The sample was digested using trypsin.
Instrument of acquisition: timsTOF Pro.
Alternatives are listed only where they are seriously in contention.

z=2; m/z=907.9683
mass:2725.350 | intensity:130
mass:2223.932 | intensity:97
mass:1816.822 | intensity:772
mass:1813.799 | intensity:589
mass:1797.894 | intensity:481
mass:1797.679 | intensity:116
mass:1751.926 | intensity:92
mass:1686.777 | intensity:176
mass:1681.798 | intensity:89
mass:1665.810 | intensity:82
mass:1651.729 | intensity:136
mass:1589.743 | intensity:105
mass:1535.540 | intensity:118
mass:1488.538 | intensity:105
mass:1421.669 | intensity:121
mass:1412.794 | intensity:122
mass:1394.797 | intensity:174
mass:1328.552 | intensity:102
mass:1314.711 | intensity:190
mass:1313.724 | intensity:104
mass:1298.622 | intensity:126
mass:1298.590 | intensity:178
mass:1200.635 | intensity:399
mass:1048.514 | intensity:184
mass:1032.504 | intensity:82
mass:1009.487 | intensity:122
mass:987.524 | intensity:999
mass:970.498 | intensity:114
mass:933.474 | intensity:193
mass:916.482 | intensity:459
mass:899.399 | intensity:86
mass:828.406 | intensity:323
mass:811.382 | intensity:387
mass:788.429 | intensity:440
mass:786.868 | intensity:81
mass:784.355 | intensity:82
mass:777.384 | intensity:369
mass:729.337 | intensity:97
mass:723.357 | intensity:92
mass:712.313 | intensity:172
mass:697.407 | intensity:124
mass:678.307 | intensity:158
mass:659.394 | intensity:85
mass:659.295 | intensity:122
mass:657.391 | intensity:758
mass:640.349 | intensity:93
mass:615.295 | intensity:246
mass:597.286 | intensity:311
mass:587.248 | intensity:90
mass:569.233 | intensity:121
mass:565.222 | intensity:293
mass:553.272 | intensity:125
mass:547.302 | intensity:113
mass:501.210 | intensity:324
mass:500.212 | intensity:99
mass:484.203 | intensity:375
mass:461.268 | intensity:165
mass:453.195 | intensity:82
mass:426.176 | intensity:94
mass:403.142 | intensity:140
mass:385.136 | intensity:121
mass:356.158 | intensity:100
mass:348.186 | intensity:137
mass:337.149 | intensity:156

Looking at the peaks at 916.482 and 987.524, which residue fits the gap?
Observed difference: 71.042. Matching residue: alanine (A). Residue mass: 71.037.

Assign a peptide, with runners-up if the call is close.
GDETVLNVAQMPVLSNK (99%)

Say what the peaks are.
y3 = 348.186, b4-18 = 385.136, b4 = 403.142, y4 = 461.268, b5-18 = 484.203, b6-18 = 597.286, b6 = 615.295, y6 = 657.391, b7-17 = 712.313, b7 = 729.337, y7 = 788.429, b8-17 = 811.382, b8 = 828.406, y8 = 916.482, y9-17 = 970.498, y9 = 987.524, b10-18 = 1009.487, y11 = 1200.635, y12 = 1313.724, y13 = 1412.794

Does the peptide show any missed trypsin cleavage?
No missed cleavages.

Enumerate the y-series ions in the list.
y3, y4, y6, y7, y8, y9, y11, y12 and y13.

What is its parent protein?
Hepatocyte growth factor-like protein (mst1, A0A6P6PN83, Carassius auratus), residues 613 to 629; the same sequence is also encoded elsewhere (other genes: 27).